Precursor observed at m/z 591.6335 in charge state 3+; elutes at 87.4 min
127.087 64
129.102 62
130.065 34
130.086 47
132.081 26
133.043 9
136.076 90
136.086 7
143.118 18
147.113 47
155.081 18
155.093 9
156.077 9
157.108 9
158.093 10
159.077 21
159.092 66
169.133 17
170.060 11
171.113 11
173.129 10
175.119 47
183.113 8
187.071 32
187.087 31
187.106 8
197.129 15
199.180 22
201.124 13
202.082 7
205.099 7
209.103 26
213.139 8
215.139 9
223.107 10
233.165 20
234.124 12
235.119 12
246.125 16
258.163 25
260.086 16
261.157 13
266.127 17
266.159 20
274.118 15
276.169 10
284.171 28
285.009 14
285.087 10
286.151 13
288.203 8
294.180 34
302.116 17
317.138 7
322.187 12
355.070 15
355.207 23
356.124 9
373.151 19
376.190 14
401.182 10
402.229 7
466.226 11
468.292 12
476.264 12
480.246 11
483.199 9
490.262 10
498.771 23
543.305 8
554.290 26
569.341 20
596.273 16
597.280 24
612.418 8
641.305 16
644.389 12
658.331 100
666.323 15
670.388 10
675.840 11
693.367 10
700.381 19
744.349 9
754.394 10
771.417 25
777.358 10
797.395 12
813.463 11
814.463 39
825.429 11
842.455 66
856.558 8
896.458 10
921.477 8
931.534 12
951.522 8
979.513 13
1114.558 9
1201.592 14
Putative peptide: RC[+57.0215]ILDLAHQWGEFK
Probability correct: 99%
Formula: C80H121N23O21S
Precursor error: -2.3 ppm
Matched intensity: 37%
Bond coverage: 11 of 13
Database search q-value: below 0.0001
Source protein: Branched-chain-amino-acid aminotransferase, cytosolic (BCAT1, P54687)
Position in protein: 292-305
Organism: Homo sapiens
Order not fixed by the main ion series: R1-C2
Peaks accounted for: 129.102 is y(1)-H2O, 130.086 is y(1)-NH3, 133.043 is imm. C(cam), 147.113 is y(1), 159.092 is imm. W, 276.169 is y(2)-H2O, 294.180 is y(2), 317.138 is b(2), 322.187 is int. LAH, 373.151 is int. WGE, 402.229 is a(3), 466.226 is y(7)²⁺, 480.246 is y(4), 490.262 is b(8)²⁺, 543.305 is b(4), 554.290 is b(9)²⁺, 641.305 is b(5)-NH3, 658.331 is b(5), 666.323 is y(5), 675.840 is b(11)²⁺, 754.394 is b(6)-NH3, 771.417 is b(6), 777.358 is y(6)-NH3, 814.463 is a(7), 825.429 is b(7)-NH3, 842.455 is b(7), 951.522 is a(8), 979.513 is b(8)
Probable co-eluting peptide: VWDAVSGDELMTLAHK (3+), giving 284.171 is y(2), 355.207 is y(3), 401.182 is b(3), 468.292 is y(4), 569.341 is y(5), 700.381 is y(6), 813.463 is y(7), 1114.558 is y(10), 1201.592 is y(11)

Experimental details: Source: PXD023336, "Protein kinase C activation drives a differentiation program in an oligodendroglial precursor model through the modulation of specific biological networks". In terms of species, the sample is from Homo sapiens. Experimental condition: strain: MO3.13 oligodendroglial cell line; material: cells; treatment: untreated control; medium: DMEM high glucose with 10% FBS. The protease here was trypsin. Which instrument and fragmentation? Q Exactive and HCD.